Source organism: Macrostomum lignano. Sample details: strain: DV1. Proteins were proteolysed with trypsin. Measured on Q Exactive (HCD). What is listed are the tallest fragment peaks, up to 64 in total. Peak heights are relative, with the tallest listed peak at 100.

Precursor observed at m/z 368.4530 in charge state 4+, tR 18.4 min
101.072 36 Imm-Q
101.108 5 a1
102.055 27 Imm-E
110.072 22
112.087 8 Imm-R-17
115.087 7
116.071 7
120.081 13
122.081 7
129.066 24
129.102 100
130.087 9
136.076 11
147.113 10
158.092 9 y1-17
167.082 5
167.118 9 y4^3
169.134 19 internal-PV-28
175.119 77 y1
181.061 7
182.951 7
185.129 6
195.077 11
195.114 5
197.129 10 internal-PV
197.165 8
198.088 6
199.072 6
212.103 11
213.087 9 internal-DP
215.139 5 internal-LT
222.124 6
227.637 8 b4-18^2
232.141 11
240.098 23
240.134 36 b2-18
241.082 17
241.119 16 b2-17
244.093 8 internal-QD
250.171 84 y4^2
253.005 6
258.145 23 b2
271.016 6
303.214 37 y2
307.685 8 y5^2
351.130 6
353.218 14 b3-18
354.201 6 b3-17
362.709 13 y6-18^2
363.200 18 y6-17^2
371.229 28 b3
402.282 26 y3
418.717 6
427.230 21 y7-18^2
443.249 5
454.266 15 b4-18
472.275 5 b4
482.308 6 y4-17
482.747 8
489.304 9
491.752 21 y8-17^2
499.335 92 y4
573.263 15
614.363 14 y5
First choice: KELTQEQDPVKR (confidence 99%)
Mods: none | Calculated monoisotopic mass: 1469.7838 Da | Error: -0.6 ppm | Matched intensity: 64% | Backbone bonds with an ion: 8 of 11 | Taxon: Macrostomum lignano | Measured neutral mass: 1469.783 Da | Order not shown by the fragments: K1-E2, Q5-Q7